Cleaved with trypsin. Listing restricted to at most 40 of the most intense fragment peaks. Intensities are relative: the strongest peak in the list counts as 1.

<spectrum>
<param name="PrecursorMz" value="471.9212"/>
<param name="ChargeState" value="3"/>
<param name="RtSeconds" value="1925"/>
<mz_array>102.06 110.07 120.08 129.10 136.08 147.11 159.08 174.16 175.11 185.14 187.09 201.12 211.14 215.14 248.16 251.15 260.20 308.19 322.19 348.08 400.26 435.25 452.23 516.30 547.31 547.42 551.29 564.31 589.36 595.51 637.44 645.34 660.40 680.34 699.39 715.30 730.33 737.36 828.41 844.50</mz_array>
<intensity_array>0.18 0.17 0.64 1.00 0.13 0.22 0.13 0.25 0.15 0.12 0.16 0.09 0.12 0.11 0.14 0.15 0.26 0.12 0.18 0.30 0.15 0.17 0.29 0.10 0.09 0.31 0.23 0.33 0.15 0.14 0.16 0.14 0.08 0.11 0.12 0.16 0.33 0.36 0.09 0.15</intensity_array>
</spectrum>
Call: HLALEIGEVYNR - 99%
Theoretical neutral mass: 1412.7412 Da | Precursor error: +0.4 ppm | Intensity explained: 26% | Bonds covered: 7 of 11 | Measured neutral mass: 1412.742 Da | Order not fixed by the main ion series: H1-L2, L4-E5, Y10-R12
Peak identities:
102.06  E immonium
110.07  H immonium
136.08  Y immonium
251.15  b2
322.19  b3
452.23  y3
551.29  y4
564.31  b5
680.34  y5
737.36  y6